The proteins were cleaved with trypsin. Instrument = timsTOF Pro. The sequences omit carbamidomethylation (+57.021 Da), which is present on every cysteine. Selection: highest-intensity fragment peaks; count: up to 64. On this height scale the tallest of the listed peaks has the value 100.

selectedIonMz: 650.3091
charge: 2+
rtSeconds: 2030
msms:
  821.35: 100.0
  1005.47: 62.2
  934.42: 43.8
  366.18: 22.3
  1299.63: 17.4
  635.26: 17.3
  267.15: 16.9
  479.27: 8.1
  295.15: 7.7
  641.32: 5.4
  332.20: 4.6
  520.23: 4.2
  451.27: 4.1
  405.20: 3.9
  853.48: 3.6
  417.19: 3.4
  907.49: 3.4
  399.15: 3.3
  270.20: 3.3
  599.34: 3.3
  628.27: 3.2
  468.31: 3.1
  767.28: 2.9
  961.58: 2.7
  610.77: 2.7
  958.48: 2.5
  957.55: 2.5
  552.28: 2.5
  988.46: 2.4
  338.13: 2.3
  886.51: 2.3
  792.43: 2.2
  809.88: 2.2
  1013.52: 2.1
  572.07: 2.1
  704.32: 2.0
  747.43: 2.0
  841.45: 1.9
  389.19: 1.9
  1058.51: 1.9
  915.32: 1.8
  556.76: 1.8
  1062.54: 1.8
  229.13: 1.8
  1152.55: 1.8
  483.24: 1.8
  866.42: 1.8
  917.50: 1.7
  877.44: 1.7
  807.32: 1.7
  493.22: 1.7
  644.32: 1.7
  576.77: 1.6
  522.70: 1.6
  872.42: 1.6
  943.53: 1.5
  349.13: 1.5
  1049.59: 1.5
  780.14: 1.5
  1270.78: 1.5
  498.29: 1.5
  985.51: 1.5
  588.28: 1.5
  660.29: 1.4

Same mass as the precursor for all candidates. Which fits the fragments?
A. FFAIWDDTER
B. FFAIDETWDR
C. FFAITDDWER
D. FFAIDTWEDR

A.

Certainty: 0.99
Explained peaks: 821.35 = y6; 1005.47 = y8; 934.42 = y7; 366.18 = b3; 635.26 = y5; 267.15 = a2; 479.27 = b4; 295.15 = b2; 332.20 = internal-FAI; 520.23 = y4; 405.20 = y3; 1152.55 = y9; 576.77 = y9++